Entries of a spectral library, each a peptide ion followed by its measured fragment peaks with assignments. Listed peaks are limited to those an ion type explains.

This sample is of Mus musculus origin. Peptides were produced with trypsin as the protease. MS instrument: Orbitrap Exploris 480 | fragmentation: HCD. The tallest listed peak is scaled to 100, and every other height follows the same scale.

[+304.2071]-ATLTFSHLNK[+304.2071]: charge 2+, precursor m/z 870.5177
305.213 ... 47.1 intact tag
348.255 ... 16.8 a(1)
376.249 ... 53.3 b(1)
451.317 ... 65.6 y(1)
477.296 ... 57.7 b(2)
562.388 ... 12.8 a(3)
565.360 ... 100.0 y(2)
572.367 ... 17.3 b(3)-H2O
590.381 ... 38.2 b(3)
663.434 ... 11.3 a(4)
673.419 ... 14.0 b(4)-H2O
678.443 ... 86.9 y(3)
691.428 ... 75.5 b(4)
810.499 ... 16.8 a(5)
815.502 ... 67.3 y(4)
820.486 ... 18.4 b(5)-H2O
838.495 ... 50.4 b(5)
902.533 ... 48.4 y(5)
907.519 ... 21.0 b(6)-H2O
925.530 ... 65.9 b(6)
1034.590 ... 42.4 a(7)
1044.578 ... 26.8 b(7)-H2O
1049.601 ... 22.2 y(6)
1062.584 ... 69.6 b(7)
1150.647 ... 21.8 y(7)
1175.670 ... 27.8 b(8)
1289.714 ... 24.5 b(9)
1364.771 ... 14.2 y(9)
ID confidence: 99%

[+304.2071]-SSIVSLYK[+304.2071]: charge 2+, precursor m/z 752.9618
136.075 ... 23.7 imm. Y
305.213 ... 60.1 intact tag
392.245 ... 35.1 b(1)
451.283 ... 7.7 a(2)
451.318 ... 100.0 y(1)
461.266 ... 9.5 b(2)-H2O
479.276 ... 50.0 b(2)
564.365 ... 38.1 a(3)
574.349 ... 15.0 b(3)-H2O
592.360 ... 86.0 b(3)
614.381 ... 65.2 y(2)
663.435 ... 14.3 a(4)
691.428 ... 84.4 b(4)
727.464 ... 27.0 y(3)
760.449 ... 26.4 b(5)-H2O
778.459 ... 63.3 b(5)
814.496 ... 67.8 y(4)
863.548 ... 10.8 a(6)
873.532 ... 29.9 b(6)-H2O
891.544 ... 34.1 b(6)
913.564 ... 34.4 y(5)
1054.604 ... 26.9 b(7)
1113.678 ... 15.7 y(7)
ID confidence: 99%

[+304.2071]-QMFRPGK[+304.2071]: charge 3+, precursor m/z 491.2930
120.080 ... 53.8 imm. F
303.200 ... 16.0 y(3) 2+
305.212 ... 28.4 intact tag
433.271 ... 62.9 b(1)
434.244 ... 17.4 b(4) 2+
451.320 ... 14.4 y(1)
508.338 ... 26.5 y(2)
536.317 ... 8.7 a(2)
564.312 ... 55.7 b(2)
605.392 ... 100.0 y(3)
683.385 ... 13.4 a(3)
711.380 ... 16.8 b(3)
744.466 ... 22.4 y(4)-NH3
850.455 ... 17.9 b(4)-NH3
ID confidence: 99%

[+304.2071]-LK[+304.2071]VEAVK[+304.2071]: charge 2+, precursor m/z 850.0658
305.212 ... 43.1 intact tag
390.301 ... 17.1 a(1)
418.296 ... 53.7 b(1)
451.318 ... 97.9 y(1)
539.857 ... 10.4 b(4) 2+
550.386 ... 34.4 y(2)
575.375 ... 7.5 b(5) 2+
621.423 ... 50.8 y(3)
624.910 ... 11.4 b(6) 2+
641.419 ... 14.5 y(6) 2+
732.454 ... 10.4 y(4)-H2O
750.465 ... 54.6 y(4)
822.603 ... 11.5 a(2)
831.523 ... 10.4 y(5)-H2O
921.671 ... 11.3 a(3)
949.667 ... 54.1 b(3)
1050.714 ... 7.3 a(4)
1078.709 ... 100.0 b(4)
1121.757 ... 10.4 a(5)
1149.745 ... 76.9 b(5)
1220.817 ... 14.1 a(6)
1248.813 ... 73.0 b(6)
1281.834 ... 27.6 y(6)
ID confidence: 85%

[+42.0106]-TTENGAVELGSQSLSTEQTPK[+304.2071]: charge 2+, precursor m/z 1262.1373
172.071 ... 1.7 internal-NG
213.086 ... 2.3 internal-TE-H2O
216.097 ... 1.7 internal-SQ
227.102 ... 5.7 b(2)-H2O
229.117 ... 2.6 internal-VE
231.097 ... 2.6 internal-TE
243.108 ... 3.4 internal-NGA
305.213 ... 2.9 intact tag
327.128 ... 4.0 internal-TEN-H2O
342.176 ... 1.7 internal-NGAV
345.139 ... 3.4 internal-TEN
356.144 ... 6.8 b(3)-H2O
374.154 ... 6.1 b(3)
402.160 ... 2.5 internal-TENG
451.318 ... 10.8 y(1)
470.186 ... 1.8 b(4)-H2O
488.196 ... 4.7 b(4)
527.207 ... 6.4 b(5)-H2O
528.190 ... 3.7 b(5)-NH3
545.218 ... 57.9 b(5)
548.370 ... 100.0 y(2)
598.244 ... 7.0 b(6)-H2O
599.227 ... 7.2 b(6)-NH3
616.254 ... 25.7 b(6)
631.407 ... 2.7 y(3)-H2O
649.417 ... 20.0 y(3)
697.312 ... 3.9 b(7)-H2O
698.294 ... 2.9 b(7)-NH3
715.322 ... 7.6 b(7)
759.466 ... 2.5 y(4)-H2O
760.448 ... 4.6 y(4)-NH3
777.475 ... 6.7 y(4)
826.353 ... 2.9 b(8)-H2O
844.363 ... 2.9 b(8)
888.506 ... 2.2 y(5)-H2O
906.517 ... 7.2 y(5)
1007.565 ... 8.0 y(6)
1076.587 ... 2.6 y(7)-H2O
1094.596 ... 13.4 y(7)
1207.681 ... 3.4 y(8)
1294.711 ... 6.6 y(9)
1422.773 ... 1.7 y(10)
1566.824 ... 5.8 y(12)
1808.947 ... 1.7 y(14)
ID confidence: 99%

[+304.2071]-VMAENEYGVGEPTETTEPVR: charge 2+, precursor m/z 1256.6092
175.118 ... 40.2 y(1)
305.213 ... 42.0 intact tag
354.212 ... 19.1 y(3)-NH3
371.239 ... 51.8 y(3)
376.287 ... 37.8 a(1)
404.281 ... 100.0 b(1)
535.323 ... 41.5 b(2)
606.359 ... 39.4 b(3)
702.377 ... 26.4 y(6)
735.401 ... 38.0 b(4)
849.443 ... 13.7 b(5)
978.489 ... 12.3 b(6)
1029.518 ... 57.6 y(9)
1030.517 ... 60.0 y(9) isotope
1198.571 ... 21.4 b(8)
1534.734 ... 14.4 y(14)
1535.738 ... 16.0 y(14) isotope
1536.741 ... 20.2 y(14) 2nd isotope
1664.778 ... 18.6 b(13)-NH3
1889.847 ... 14.6 y(17)-NH3
ID confidence: 99%